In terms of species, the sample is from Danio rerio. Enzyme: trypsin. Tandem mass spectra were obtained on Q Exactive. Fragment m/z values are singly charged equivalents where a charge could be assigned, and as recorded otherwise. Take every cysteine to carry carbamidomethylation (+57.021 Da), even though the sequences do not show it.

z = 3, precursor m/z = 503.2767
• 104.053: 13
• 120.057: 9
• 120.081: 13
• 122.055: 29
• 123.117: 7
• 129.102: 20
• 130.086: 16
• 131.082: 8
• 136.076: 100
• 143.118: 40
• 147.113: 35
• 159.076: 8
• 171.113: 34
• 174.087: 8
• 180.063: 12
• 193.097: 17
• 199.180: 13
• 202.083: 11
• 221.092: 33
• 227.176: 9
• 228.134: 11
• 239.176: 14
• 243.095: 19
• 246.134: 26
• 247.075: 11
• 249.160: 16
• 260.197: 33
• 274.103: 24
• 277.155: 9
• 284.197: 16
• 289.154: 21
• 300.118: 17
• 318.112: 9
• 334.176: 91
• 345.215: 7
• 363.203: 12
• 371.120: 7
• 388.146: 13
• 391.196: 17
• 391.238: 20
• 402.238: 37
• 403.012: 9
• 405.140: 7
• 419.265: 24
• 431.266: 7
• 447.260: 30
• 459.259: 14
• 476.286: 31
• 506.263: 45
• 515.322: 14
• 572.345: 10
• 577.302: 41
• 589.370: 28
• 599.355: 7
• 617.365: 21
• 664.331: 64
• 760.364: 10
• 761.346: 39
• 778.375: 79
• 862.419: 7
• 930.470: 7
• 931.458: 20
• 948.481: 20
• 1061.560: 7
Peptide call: IGYLLGLNSADMLK (99%)
Monoisotopic mass: 1506.8116 Da
Share of listed intensity explained: 77%
Cleavages seen: 12 of 13
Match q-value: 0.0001
Precursor neutral mass: 1506.808 Da
Peak labels:
| m/z | ion |
|---|---|
| 104.05 | M immonium |
| 129.10 | y_1-H2O+ |
| 130.09 | y_1-NH3+ |
| 131.08 | int. SA-CO |
| 136.08 | Y immonium |
| 143.12 | a_2+ |
| 147.11 | y_1+ |
| 159.08 | int. SA |
| 171.11 | b_2+ |
| 174.09 | int. NS-CO |
| 193.10 | int. GY-CO |
| 199.18 | int. LL-CO |
| 202.08 | int. NS |
| 221.09 | int. GY |
| 227.18 | int. LL |
| 228.13 | int. LN |
| 247.08 | int. DM |
| 249.16 | int. YL-CO |
| 260.20 | y_2+ |
| 274.10 | int. SAD |
| 277.16 | int. YL |
| 284.20 | int. LLG |
| 289.15 | y_5++ |
| 318.11 | int. ADM |
| 334.18 | b_3+ |
| 388.15 | int. NSAD |
| 391.24 | y_3+ |
| 405.14 | int. SADM |
| 419.27 | a_4+ |
| 447.26 | b_4+ |
| 506.26 | y_4+ |
| 577.30 | y_5+ |
| 589.37 | a_6+ |
| 599.36 | b_6-H2O+ |
| 617.37 | b_6+ |
| 664.33 | y_6+ |
| 760.36 | y_7-H2O+ |
| 761.35 | y_7-NH3+ |
| 778.38 | y_7+ |
| 930.47 | y_9-H2O+ |
| 931.46 | y_9-NH3+ |
| 948.48 | y_9+ |
| 1061.56 | y_10+ |